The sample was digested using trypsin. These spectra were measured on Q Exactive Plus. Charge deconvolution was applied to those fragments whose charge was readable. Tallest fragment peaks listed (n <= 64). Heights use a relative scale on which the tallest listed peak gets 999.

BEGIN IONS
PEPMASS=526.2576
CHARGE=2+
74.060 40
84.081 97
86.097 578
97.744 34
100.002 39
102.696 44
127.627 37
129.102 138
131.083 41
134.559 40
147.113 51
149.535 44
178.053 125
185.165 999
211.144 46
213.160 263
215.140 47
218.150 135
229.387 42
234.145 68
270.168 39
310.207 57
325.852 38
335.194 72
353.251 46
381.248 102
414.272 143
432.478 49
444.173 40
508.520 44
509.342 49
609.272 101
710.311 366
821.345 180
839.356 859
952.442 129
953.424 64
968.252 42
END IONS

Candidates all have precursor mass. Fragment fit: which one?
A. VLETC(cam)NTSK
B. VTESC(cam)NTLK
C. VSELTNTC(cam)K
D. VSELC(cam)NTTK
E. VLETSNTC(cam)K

Option A, VLETC(cam)NTSK. b and y ions that find a matching peak: 8 for A, 2 for B, 2 for C, 2 for D and 6 for E.

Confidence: 99%
Annotated peaks:
  147.113 y_1+
  234.145 y_2+
  335.194 y_3+
  609.272 y_5+
  710.311 y_6+
  839.356 y_7+
  952.442 y_8+
  213.160 b_2+
  129.102 y_1-H2O+
  821.345 y_7-H2O+
  185.165 a_2+
  74.060 imm T
  84.081 imm K-NH3
  86.097 imm L/I